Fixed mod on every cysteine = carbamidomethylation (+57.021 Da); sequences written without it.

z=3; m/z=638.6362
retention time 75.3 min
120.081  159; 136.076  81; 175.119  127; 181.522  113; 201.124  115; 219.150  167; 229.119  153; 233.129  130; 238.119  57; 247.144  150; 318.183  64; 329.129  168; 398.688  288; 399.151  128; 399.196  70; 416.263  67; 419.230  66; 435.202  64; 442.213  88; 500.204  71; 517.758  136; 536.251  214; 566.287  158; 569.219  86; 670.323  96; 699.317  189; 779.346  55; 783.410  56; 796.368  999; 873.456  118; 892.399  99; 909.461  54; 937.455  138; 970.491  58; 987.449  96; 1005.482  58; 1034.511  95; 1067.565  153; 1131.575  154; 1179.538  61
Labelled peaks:
- Imm-F, 120.081
- Imm-Y, 136.076
- y1+, 175.119
- SL internal, 201.124
- a2+, 219.150
- b2+, 247.144
- b3+, 318.183
- y6++, 398.688
- PEGD internal, 399.151
- b4+, 419.230
- y3+, 435.202
- PEGDT internal, 500.204
- y4+, 536.251
- y5+, 699.317
- y6-NH3+, 779.346
- y6+, 796.368
- y7+, 909.461
- b10-H2O+, 987.449
Peptide candidates:
* VFATPEGDTSLPYTMER [confident, 99%]
Calculated monoisotopic mass: 1912.8877 Da | Intensity explained: 57% | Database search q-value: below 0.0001 | Observed mass: 1912.887 Da | Residues whose order the peaks leave open: V1-F2, P5-S10, M15-E16

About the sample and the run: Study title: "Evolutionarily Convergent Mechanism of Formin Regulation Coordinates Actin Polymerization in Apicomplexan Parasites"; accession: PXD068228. The sample was sourced from Toxoplasma gondii ME49. The proteins had been digested by trypsin. The mass spectrometer used for acquisition was Orbitrap Eclipse.